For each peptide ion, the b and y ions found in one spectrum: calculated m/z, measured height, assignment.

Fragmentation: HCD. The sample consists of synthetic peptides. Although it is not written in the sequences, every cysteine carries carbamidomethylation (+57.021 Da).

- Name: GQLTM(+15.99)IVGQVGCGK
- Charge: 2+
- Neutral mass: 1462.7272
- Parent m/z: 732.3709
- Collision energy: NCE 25
#m/z (Th), abundance, annotation
147.113, 3.00, y1
186.087, 42.99, b2
204.134, 13.00, y2
299.171, 21.00, b3
364.165, 9.00, y3
400.219, 14.00, b4
421.186, 41.99, y4
520.255, 21.00, y5
532.765, 5.00, y10²⁺
547.254, 9.00, b5
583.289, 24.00, y11²⁺
639.831, 23.00, y12²⁺
648.313, 9.00, y6
660.339, 15.00, b6
705.335, 100.00, y7
759.407, 23.00, b7
804.403, 77.00, y8
816.428, 2.00, b8
917.487, 42.99, y9
944.487, 6.00, b9
1043.555, 12.00, b10
1064.523, 35.01, y10
1100.577, 1.00, b11
1165.570, 49.00, y11
1260.608, 4.00, b12
1278.654, 16.00, y12

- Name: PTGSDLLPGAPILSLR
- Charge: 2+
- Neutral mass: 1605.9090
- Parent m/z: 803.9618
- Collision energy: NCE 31
#m/z (Th), abundance, annotation
175.119, 3.00, y1
199.108, 4.00, b2
256.129, 2.00, b3
288.203, 1.00, y2
343.161, 4.00, b4
375.235, 1.00, y3
458.188, 16.00, b5
462.287, 1.00, y9²⁺
571.272, 13.00, b6
684.356, 9.00, b7
698.456, 6.00, y6
769.493, 1.00, y7
826.515, 4.00, y8
923.567, 100.00, y9
1036.651, 13.00, y10
1149.735, 5.00, y11
1264.762, 2.00, y12
1351.794, 1.00, y13
1408.816, 4.00, y14
1509.864, 1.00, y15

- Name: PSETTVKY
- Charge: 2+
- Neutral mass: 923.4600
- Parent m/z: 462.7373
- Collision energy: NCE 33
#m/z (Th), abundance, annotation
182.081, 43.99, y1
185.092, 42.99, b2
310.176, 100.00, y2
314.135, 52.98, b3
372.200, 2.00, b7²⁺
409.245, 13.00, y3
415.182, 28.00, b4
510.292, 9.00, y4
516.230, 24.00, b5
611.340, 17.00, y5
615.298, 8.00, b6
740.383, 16.00, y6
743.393, 3.00, b7
827.415, 52.98, y7

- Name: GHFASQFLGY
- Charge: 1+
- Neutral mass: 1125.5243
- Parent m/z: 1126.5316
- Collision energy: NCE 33
#m/z (Th), abundance, annotation
195.088, 66.02, b2
239.103, 2.00, y2
342.156, 100.00, b3
413.193, 47.00, b4
500.225, 25.00, b5
628.284, 43.99, b6
775.352, 54.00, b7
888.436, 26.00, b8
945.458, 9.00, b9
1069.510, 2.00, y9

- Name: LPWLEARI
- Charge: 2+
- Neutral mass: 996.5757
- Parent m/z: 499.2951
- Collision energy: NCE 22
#m/z (Th), abundance, annotation
211.144, 8.51, b2
359.240, 4.25, y3
394.227, 10.64, y6²⁺
397.223, 6.38, b3
433.748, 4.25, b7²⁺
442.753, 100.00, y7²⁺
488.283, 12.77, y4
510.307, 2.13, b4
601.367, 14.89, y5
787.446, 25.54, y6
884.499, 8.51, y7

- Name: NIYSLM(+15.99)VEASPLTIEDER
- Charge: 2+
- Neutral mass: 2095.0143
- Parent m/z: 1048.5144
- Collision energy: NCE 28
#m/z (Th), abundance, annotation
175.119, 5.00, y1
228.134, 38.99, b2
304.162, 22.00, y2
391.198, 23.00, b3
419.188, 10.00, y3
478.230, 14.00, b4
548.231, 28.00, y4
591.314, 7.00, b5
661.315, 18.99, y5
738.349, 25.00, b6
753.361, 3.00, y13²⁺
762.363, 20.00, y6
809.903, 3.00, y14²⁺
837.417, 20.00, b7
875.447, 2.00, y7
934.951, 13.00, y16²⁺
966.460, 11.00, b8
972.500, 100.00, y8
1037.497, 11.00, b9
1059.532, 66.99, y9
1124.529, 10.00, b10
1130.569, 56.98, y10
1259.611, 79.98, y11
1358.680, 40.99, y12
1505.715, 27.00, y13
1618.799, 5.00, y14
1705.831, 8.00, y15
1868.895, 2.00, y16

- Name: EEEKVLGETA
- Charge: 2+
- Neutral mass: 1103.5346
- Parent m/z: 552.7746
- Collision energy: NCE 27
#m/z (Th), abundance, annotation
191.103, 100.00, y2
259.092, 11.00, b2
320.145, 2.00, y3
377.167, 6.00, y4
388.135, 2.00, b3
457.727, 3.00, b8²⁺
490.251, 13.00, y5
508.251, 4.00, b9²⁺
516.230, 2.00, b4
589.319, 4.00, y6
615.298, 7.00, b5
717.414, 8.00, y7
728.383, 15.00, b6
785.404, 4.00, b7
846.457, 20.00, y8
914.447, 33.01, b8
975.499, 2.00, y9
1015.494, 4.00, b9

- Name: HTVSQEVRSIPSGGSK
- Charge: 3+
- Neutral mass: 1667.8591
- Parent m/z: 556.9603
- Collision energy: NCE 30
#m/z (Th), abundance, annotation
147.113, 9.09, y1
234.145, 6.06, y2
239.114, 33.33, b2
291.166, 3.03, y3
494.283, 45.46, y10²⁺
532.273, 24.24, y6
569.304, 6.06, b10²⁺
666.349, 27.27, y13²⁺
682.315, 9.09, b6
715.884, 84.86, y14²⁺
718.368, 6.06, b14²⁺
761.884, 6.06, b15²⁺
766.407, 100.00, y15²⁺

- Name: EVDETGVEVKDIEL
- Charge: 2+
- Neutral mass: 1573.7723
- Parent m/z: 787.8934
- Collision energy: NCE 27
#m/z (Th), abundance, annotation
132.102, 36.01, y1
229.118, 64.01, b2
261.145, 48.00, y2
344.145, 32.01, b3
374.229, 6.00, y3
473.188, 34.01, b4
489.255, 2.00, y4
574.235, 28.00, b5
601.283, 30.00, b11²⁺
617.350, 83.98, y5
631.257, 39.99, b6
657.825, 10.00, b12²⁺
716.419, 46.00, y6
722.346, 18.01, b13²⁺
723.372, 2.00, y13²⁺
730.325, 39.99, b7
845.461, 93.99, y7
859.368, 22.00, b8
944.530, 28.00, y8
958.436, 18.01, b9
1001.551, 100.00, y9
1086.531, 22.00, b10
1102.599, 70.02, y10
1201.558, 66.02, b11
1231.642, 18.01, y11
1314.642, 87.99, b12
1346.669, 60.01, y12
1443.685, 16.00, b13

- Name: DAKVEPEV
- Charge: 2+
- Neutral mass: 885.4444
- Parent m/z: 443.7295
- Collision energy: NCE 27
#m/z (Th), abundance, annotation
118.086, 58.01, y1
187.071, 8.00, b2
247.129, 4.00, y2
272.142, 4.00, b5²⁺
315.166, 6.00, b3
320.669, 17.00, b6²⁺
344.182, 25.00, y3
385.190, 4.00, b7²⁺
414.235, 13.00, b4
543.277, 100.00, b5
640.330, 18.01, b6
700.388, 12.00, y6
769.373, 79.00, b7